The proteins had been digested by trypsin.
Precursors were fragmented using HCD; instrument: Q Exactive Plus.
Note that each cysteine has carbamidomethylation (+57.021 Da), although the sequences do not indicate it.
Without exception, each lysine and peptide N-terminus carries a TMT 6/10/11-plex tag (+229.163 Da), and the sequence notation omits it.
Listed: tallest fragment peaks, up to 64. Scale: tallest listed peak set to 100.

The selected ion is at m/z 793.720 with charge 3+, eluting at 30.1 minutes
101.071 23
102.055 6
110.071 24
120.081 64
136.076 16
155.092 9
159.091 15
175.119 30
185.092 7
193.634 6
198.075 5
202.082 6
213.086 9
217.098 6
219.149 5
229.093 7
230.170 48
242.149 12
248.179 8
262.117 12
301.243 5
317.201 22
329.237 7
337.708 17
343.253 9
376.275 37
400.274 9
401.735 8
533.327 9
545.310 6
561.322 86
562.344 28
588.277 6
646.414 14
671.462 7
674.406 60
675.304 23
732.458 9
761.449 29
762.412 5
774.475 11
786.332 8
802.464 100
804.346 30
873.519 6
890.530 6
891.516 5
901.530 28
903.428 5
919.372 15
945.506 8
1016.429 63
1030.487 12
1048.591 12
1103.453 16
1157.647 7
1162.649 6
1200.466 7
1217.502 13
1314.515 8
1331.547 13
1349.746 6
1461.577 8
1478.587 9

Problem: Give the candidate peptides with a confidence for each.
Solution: SPFLQVFNNSPDESSYYR
Match confidence: confident

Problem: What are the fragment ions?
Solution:
101.071 → immonium Q
102.055 → immonium E
120.081 → immonium F
136.076 → immonium Y
175.119 → y1
185.092 → int SP
202.082 → int NS
213.086 → int PD
229.093 → int NN
230.170 → cleaved tag
242.149 → int LQ
262.117 → int FN
317.201 → b1
533.327 → a3
561.322 → b3
588.277 → y4
646.414 → a4
674.406 → b4
675.304 → y5
786.332 → y6-H2O
802.464 → b5
804.346 → y6
901.530 → b6
919.372 → y7
1016.429 → y8
1048.591 → b7
1103.453 → y9
1162.649 → b8
1200.466 → y10-NH3
1217.502 → y10
1314.515 → y11-NH3
1331.547 → y11
1461.577 → y12-NH3

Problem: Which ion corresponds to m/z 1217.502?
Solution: The ion observed at m/z 1217.502 is y10. It represents the last 10 residues (NSPDESSYYR), charge 1+.